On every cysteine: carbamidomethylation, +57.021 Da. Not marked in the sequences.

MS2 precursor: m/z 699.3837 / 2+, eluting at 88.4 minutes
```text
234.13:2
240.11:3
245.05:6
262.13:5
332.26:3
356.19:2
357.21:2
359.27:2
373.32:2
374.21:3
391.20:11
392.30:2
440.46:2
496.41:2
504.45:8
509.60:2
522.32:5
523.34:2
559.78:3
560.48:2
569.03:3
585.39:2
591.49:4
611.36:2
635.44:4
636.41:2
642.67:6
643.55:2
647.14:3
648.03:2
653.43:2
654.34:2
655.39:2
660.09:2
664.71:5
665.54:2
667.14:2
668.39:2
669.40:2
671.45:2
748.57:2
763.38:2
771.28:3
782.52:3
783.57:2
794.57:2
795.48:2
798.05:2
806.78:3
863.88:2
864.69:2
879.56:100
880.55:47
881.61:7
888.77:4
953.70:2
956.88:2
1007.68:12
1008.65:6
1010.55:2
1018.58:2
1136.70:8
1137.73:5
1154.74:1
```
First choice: NFEKPFLYLAR
Confidence in the match: 0.99
Modifications: none
Calculated monoisotopic mass: 1396.7503 Da
Cleavages seen: 7 of 10
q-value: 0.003
Annotated peaks: y_7 = 879.56 | y_7 M+1 = 880.55 | y_8 = 1007.68 | b_3 = 391.20 | y_9 = 1136.70 | b_2-17 = 245.05 | y_8 M+1 = 1008.65 | b_2 = 262.13 | y_9 M+1 = 1137.73 | y_4 = 522.32 | y_5 = 635.44 | y_9^2+ = 569.03 | y_6 = 782.52 | b_3-17 = 374.21 | a_2 = 234.13 | b_3 M+1 = 392.30 | y_7^2+ = 440.46 | y_5 M+1 = 636.41 | b_6 = 763.38 | y_4 M+1 = 523.34 | y_3 = 359.27

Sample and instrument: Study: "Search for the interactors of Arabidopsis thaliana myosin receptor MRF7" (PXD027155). Source species: Arabidopsis thaliana. The peptides result from digestion with trypsin. Mass spectrometer LTQ Orbitrap Velos, fragmentation CID. MS2 resolution: low (0.5 m/z tolerance).